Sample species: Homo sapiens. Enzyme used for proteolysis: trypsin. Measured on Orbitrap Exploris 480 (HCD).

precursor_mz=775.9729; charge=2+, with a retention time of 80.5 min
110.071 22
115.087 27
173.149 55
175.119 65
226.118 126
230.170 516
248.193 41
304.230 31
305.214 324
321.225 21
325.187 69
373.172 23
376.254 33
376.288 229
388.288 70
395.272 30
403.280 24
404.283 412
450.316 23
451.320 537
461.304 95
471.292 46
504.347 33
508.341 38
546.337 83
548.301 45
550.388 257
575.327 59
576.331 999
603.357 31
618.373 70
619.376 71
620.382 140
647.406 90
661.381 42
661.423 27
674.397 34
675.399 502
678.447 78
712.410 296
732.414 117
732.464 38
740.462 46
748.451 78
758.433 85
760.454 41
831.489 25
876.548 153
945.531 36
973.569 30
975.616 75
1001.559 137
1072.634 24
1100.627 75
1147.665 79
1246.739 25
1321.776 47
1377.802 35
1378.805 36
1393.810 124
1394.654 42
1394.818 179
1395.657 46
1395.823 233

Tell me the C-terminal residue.
K = lysine.

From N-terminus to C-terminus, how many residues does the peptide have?
Length: 9 residues.

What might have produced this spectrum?
1. [+304.2071]-VGDVTPQVK[+304.2071] (confidence 0.99)

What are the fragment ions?
226.118 [internal PQ], 305.214 [whole tag], 325.187 [internal PQV], 373.172 [internal GDVT], 376.288 [a1], 404.283 [b1], 451.320 [y1], 461.304 [b2], 550.388 [y2], 576.331 [b3], 647.406 [a4], 661.423 [y3-NH3], 675.399 [b4], 678.447 [y3], 758.433 [b5-H2O], 876.548 [y5], 973.569 [a7], 975.616 [y6], 1001.559 [b7], 1072.634 [y7-H2O], 1100.627 [b8], 1147.665 [y8]

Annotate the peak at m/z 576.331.
m/z 576.331 corresponds to b3, i.e. the first 3 residues (VGD), charge 1+.

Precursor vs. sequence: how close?
By calculation the m/z is 775.9735, which means an error of -0.8 ppm.